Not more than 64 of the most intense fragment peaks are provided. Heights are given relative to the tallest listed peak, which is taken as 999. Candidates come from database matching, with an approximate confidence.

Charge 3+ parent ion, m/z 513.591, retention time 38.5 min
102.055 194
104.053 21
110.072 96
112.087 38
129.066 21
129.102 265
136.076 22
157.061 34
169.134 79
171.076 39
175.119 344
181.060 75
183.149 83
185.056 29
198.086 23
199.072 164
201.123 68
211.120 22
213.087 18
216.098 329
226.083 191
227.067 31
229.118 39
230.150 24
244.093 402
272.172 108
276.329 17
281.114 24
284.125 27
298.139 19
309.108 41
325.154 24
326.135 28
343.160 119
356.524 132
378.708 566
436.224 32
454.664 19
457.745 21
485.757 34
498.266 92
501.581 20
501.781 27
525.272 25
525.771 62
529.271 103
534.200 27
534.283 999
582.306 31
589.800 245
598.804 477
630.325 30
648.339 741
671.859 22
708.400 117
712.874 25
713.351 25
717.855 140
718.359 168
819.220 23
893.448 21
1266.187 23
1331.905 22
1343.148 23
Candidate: NEVEPVDARPAADR, probability 99%
Chemical formula: C63H103N21O24; Precursor neutral mass: 1537.751 Da; Order not fixed by the main ion series: N1-E2, A8-R9, P10-A11, A12-D13
Annotated peaks:
102.055 194 imm E
104.053 21 none
110.072 96 none
112.087 38 imm R-NH3
129.066 21 none
129.102 265 none
136.076 22 none
157.061 34 none
169.134 79 none
171.076 39 none
175.119 344 y1
181.060 75 none
183.149 83 none
185.056 29 none
198.086 23 none
199.072 164 none
201.123 68 EV-CO internal
211.120 22 none
213.087 18 none
216.098 329 a2
226.083 191 b2-H2O
227.067 31 b2-NH3
229.118 39 EV internal
230.150 24 none
244.093 402 b2
272.172 108 none
276.329 17 none
281.114 24 none
284.125 27 none
298.139 19 none
309.108 41 none
325.154 24 b3-H2O
326.135 28 b3-NH3
343.160 119 b3
356.524 132 none
378.708 566 y7 2+
436.224 32 y8 2+
454.664 19 none
457.745 21 none
485.757 34 y9 2+
498.266 92 none
501.581 20 none
501.781 27 none
525.272 25 y10-H2O 2+
525.771 62 y10-NH3 2+
529.271 103 y5
534.200 27 none
534.283 999 y10 2+
582.306 31 none
589.800 245 b11 2+
598.804 477 y11 2+
630.325 30 none
648.339 741 y12 2+
671.859 22 none
708.400 117 none
712.874 25 none
713.351 25 none
717.855 140 none
718.359 168 none
819.220 23 none
893.448 21 none
1266.187 23 none
1331.905 22 none
1343.148 23 none

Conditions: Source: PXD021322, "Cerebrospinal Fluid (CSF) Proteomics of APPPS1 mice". The specimen is from Mus musculus. Sample conditions: material: cerebrospinal fluid; time: adult. Proteolysis: trypsin. Spectra were acquired by HCD fragmentation; the instrument was Q Exactive.